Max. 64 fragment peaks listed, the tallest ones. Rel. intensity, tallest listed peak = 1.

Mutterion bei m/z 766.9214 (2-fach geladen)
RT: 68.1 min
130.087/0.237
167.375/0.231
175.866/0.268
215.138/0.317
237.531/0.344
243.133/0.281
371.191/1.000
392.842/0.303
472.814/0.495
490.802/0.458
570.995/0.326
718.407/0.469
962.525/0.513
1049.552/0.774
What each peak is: 130.087 y1-NH3, 215.138 a2, 243.133 b2, 371.191 b3, 718.407 y6, 962.525 y8, 1049.552 y9
Best hit: LEQISPFPFDLVK (prob. 0.90)
Mods: none; Chemical formula: C74H113N15O20; Calculated mass: 1531.8286 Da; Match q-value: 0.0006; Residues the ladder does not order: L1-E2, P6-F7, P8-K13

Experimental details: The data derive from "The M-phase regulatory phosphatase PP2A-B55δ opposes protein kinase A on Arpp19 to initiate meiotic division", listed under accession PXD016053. The biological material was derived from Xenopus laevis. Proteins were proteolysed with trypsin. Spectra were acquired on Q Exactive Plus.